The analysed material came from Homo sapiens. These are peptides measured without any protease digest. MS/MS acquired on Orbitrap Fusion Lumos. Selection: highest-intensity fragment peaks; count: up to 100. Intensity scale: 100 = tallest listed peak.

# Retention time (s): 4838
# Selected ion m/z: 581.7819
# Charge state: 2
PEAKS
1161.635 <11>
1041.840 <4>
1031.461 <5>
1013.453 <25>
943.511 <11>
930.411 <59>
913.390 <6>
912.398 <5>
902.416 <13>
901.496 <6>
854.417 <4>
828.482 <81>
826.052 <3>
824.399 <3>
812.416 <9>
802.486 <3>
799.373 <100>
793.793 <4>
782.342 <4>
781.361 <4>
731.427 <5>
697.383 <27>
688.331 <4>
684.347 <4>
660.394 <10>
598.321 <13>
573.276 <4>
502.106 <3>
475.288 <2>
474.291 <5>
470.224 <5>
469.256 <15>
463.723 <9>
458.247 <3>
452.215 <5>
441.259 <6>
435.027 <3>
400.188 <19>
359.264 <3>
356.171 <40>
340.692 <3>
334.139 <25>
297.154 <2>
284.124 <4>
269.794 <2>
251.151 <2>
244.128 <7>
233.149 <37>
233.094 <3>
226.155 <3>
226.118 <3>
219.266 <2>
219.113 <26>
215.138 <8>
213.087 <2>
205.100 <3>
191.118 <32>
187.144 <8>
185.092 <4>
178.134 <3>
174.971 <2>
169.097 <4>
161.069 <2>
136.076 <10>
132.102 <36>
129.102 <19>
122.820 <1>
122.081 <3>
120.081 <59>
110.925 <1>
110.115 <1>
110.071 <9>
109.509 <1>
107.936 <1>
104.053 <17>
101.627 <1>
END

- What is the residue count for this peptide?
  Peptide length = 10 residues.

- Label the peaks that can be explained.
  132.102	y1
233.149	y2
219.113	b2
356.171	b3
469.256	b4
684.347	b6
799.373	b7
400.188	b7++
930.411	b8
1031.461	b9
215.138	y2-H2O
463.723	y8-H2O++
781.361	b7-H2O
782.342	b7-NH3
912.398	b8-H2O
913.390	b8-NH3
1013.453	b9-H2O
191.118	a2
441.259	a4
902.416	a8
205.100	int(MT-CO)
233.094	int(MT)
251.151	int(HI)
104.053	imm M
110.071	imm H
120.081	imm F

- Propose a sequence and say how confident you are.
  FAHINTDMTL 0.99